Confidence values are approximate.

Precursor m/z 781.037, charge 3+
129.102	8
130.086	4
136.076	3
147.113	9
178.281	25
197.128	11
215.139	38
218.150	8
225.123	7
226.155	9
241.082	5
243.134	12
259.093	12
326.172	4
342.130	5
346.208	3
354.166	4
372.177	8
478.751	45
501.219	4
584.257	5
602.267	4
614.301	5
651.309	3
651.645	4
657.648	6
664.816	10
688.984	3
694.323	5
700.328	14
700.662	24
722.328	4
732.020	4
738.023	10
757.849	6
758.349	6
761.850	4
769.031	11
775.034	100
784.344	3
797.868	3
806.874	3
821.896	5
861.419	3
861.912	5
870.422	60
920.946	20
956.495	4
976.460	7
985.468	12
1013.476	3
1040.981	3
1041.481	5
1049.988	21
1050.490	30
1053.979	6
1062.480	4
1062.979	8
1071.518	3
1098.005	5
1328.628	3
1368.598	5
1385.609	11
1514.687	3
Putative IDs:
1. ELEETPKADQEDYRQYQAK 99%
Modified residues: none; Chemical formula: C100H153N27O38; Calculated monoisotopic mass: 2340.0870 Da; Intensity explained: 84%; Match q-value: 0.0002; Protein match: Small ribosomal subunit protein bS1 homolog (ypfD, P38494); Protein positions: 343-361; Stretches of unproven order: Q10-E11, Y13-Y16
Identified fragments: 147.11 -> y1, 218.15 -> y2, 346.21 -> y3, 956.50 -> y7, 478.75 -> y7 2+, 1071.52 -> y8, 1328.63 -> y10, 664.82 -> y10 2+, 722.33 -> y11 2+, 1514.69 -> y12, 757.85 -> y12 2+, 821.90 -> y13 2+, 870.42 -> y14 2+, 920.95 -> y15 2+, 985.47 -> y16 2+, 1049.99 -> y17 2+, 700.33 -> y17 3+, 738.02 -> y18 3+, 243.13 -> b2, 372.18 -> b3, 501.22 -> b4, 602.27 -> b5, 1013.48 -> b9, 1385.61 -> b12, 1062.48 -> b17 2+, 1098.01 -> b18 2+, 129.10 -> y1-H2O, 130.09 -> y1-NH3, 861.42 -> y14-H2O 2+, 861.91 -> y14-NH3 2+, 976.46 -> y16-H2O 2+, 1040.98 -> y17-H2O 2+, 1041.48 -> y17-NH3 2+, 225.12 -> b2-H2O, 354.17 -> b3-H2O, 584.26 -> b5-H2O, 215.14 -> a2, 775.03 -> p-H2O 3+, 226.16 -> PK internal, 241.08 -> EE-H2O internal, 259.09 -> EE internal, 136.08 -> immonium Y, 700.66 -> y17 3+ isotope, 758.35 -> y12 2+ isotope, 1050.49 -> y17 2+ isotope, 1062.98 -> b17 2+ isotope

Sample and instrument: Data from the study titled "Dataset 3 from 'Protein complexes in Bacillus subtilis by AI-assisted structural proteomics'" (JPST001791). Sample species: Bacillus subtilis subsp. subtilis str. 168. The sample: strain: 168; material: cells, soluble proteome; treatment: in-cell crosslinking with DSSO; extract: crosslinked peptides enriched by cation exchange and size exclusion chromatography. The peptides come from proteins digested with trypsin. Measured on Orbitrap Fusion Lumos.